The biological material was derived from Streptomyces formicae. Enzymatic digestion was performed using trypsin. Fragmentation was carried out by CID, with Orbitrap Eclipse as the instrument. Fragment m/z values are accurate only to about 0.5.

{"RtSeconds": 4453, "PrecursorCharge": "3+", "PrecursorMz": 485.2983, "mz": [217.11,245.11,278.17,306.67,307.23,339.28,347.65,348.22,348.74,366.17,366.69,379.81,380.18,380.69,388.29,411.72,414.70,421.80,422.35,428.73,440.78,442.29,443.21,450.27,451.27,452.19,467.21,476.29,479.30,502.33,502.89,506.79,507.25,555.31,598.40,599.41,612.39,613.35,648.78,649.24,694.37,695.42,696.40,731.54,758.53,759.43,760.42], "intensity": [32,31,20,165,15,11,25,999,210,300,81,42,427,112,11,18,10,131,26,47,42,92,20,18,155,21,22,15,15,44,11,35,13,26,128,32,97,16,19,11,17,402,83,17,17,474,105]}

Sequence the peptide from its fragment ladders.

Precursor m/z = 485.2983, charge = 3+, neutral mass = 1452.873 Da.

We read the y series from the C-terminus, starting from water plus a proton (19.018):
y1 451.27: +432.25 = K(+304.21)
y2 598.40: +147.13 = F
y3 695.42: +97.02 = P
How far from the last y ion to MH+? 758.46 = a gap (residues unknown)

b series read N-terminus first; origin at a proton (1.007):
b1 442.29: +441.28 = H with the terminal +304.21
b2 555.31: +113.02 = L/I
b3 612.39: +57.08 = G
b4 759.43: +147.04 = F
From the final b ion to the full peptide (MH+, water subtracted): 676.44 = a gap (residues unknown)

Match = (tmtpro)-HLGFPFK(tmtpro), mass (calc.) = 1452.874 Da. The steps do not tell L from I, so the letters chosen there are not shown by the ladders.

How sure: 99%
Ion assignments: b2++ at 278.17 | b3++ at 306.67 | y3++ at 348.22 | b4++ at 380.18 | y4++ at 421.80 | b5++ at 428.73 | b1 at 442.29 | b1 13C at 443.21 | y1 at 451.27 | y1 13C at 452.19 | b6++ at 502.33 | y6++ at 506.79 | b2 at 555.31 | y2 at 598.40 | y2 13C at 599.41 | b3 at 612.39 | b3 13C at 613.35 | y3 at 695.42 | y3 13C at 696.40 | b4 at 759.43 | b4 13C at 760.42